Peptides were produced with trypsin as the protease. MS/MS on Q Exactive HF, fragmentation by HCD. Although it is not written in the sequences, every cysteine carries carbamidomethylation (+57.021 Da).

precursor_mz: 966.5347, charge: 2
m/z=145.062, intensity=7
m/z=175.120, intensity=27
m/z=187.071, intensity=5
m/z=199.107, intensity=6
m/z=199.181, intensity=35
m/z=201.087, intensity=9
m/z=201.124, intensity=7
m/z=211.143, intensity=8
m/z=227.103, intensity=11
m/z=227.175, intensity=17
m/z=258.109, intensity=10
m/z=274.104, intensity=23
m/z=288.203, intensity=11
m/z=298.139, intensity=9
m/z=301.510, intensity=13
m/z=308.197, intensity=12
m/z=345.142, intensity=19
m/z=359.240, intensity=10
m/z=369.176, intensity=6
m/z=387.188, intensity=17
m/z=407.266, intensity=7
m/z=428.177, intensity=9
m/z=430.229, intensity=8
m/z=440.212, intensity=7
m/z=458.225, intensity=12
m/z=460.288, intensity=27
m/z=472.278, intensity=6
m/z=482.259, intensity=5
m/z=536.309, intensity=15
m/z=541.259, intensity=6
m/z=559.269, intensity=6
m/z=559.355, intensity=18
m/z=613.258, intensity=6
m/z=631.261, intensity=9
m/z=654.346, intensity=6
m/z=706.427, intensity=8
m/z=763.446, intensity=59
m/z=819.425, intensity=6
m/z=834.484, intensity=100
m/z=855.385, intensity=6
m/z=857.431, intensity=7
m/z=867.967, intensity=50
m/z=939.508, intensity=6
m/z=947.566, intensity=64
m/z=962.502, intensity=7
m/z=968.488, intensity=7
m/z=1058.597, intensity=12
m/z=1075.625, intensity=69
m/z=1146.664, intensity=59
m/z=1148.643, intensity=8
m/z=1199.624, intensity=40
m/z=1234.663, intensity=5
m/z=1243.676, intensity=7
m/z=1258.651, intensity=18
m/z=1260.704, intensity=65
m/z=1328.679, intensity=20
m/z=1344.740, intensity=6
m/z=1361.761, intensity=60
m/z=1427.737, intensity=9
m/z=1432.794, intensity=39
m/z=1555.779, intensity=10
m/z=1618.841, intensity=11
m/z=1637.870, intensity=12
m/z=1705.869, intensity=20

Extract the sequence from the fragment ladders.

The neutral mass calculated from the precursor m/z 966.5347 and charge 2+ is 1931.055 Da.

Reading from the C-terminal end, the y series starts at water plus a proton (19.018):
y1 175.120: +156.102 = R
y2 288.203: +113.083 = L/I
y3 359.240: +71.037 = A
y4 460.288: +101.048 = T
y5 559.355: +99.067 = V
y6 706.427: +147.072 = F
y7 763.446: +57.019 = G
y8 834.484: +71.038 = A
y9 947.566: +113.082 = L/I
y10 1075.625: +128.059 = Q
y11 1146.664: +71.039 = A
y12 1260.704: +114.040 = N
y13 1361.761: +101.057 = T
y14 1432.794: +71.033 = A
y16 1618.841: +186.047 = a gap that may be A + D, or E + G (this step gives no order)
Between the last y ion and the whole peptide (MH+): 313.22 = an unread stretch

For the b series, read from the N-terminus and start from a proton (1.007):
b2 227.175: +226.168 = possibly L/I + L/I
b ion 857.431: +630.256 = an unread stretch

Given the precursor mass, the b ion at 227.175 and the y ion at 1618.841 break bonds that are 87.05 apart: S

Reading, N- to C-terminus: {226.168}S{186.047}ATNAQLAGFVTALR (unresolved stretches are given as masses). L = Leu or Ile.

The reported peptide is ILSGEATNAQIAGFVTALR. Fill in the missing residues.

Gap 226.168 -> IL (226.168)
Gap 186.047 -> GE (186.064)
Total: 1931.048 Da calculated, 1931.055 Da from the precursor.

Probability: 0.99
Peak identities: 145.062 internal SG; 175.120 y1; 187.071 internal GE; 199.181 a2; 201.087 internal EA; 201.124 internal LS; 227.175 b2; 258.109 internal GEA; 274.104 internal SGE; 288.203 y2; 345.142 internal SGEA; 359.240 y3; 387.188 internal LSGE; 460.288 y4; 482.259 b5-18; 559.355 y5; 654.346 b7-18; 706.427 y6; 763.446 y7; 834.484 y8; 857.431 b9; 947.566 y9; 1058.597 y10-17; 1075.625 y10; 1146.664 y11; 1243.676 y12-17; 1260.704 y12; 1361.761 y13; 1432.794 y14; 1618.841 y16